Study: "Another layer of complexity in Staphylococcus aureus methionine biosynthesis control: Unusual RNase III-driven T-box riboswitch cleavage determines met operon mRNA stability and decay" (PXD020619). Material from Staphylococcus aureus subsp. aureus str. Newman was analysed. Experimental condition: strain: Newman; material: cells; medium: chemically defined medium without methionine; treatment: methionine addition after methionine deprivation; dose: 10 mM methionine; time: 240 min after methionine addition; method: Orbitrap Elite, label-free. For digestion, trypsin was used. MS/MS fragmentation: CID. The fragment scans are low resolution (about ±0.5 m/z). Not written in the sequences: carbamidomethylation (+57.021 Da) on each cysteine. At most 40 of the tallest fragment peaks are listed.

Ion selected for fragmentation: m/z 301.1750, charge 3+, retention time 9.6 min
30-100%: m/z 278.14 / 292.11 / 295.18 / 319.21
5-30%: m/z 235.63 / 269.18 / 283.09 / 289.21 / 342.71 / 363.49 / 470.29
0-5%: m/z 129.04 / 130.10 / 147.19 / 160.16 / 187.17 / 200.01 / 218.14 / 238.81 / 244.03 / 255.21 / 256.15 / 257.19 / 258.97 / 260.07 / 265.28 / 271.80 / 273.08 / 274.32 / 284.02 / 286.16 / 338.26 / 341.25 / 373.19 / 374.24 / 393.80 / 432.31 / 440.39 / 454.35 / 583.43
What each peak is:
ion	m/z
y(2)	218.14
y(3)	319.21
y(3)^2	160.16
y(5)^2	265.28
b(3)	373.19
b(4)	470.29
b(4)^2	235.63
b(5)^2	292.11
b(6)^2	342.71
y(5)-H2O^2	256.15
p-H2O^3	295.18
Putative peptide: SREPITAK (0.99)
PTMs: none
Formula: C38H68N12O13
Calculated mass: 900.5029 Da
Bonds covered: 4 of 7
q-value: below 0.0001
Observed mass: 900.503 Da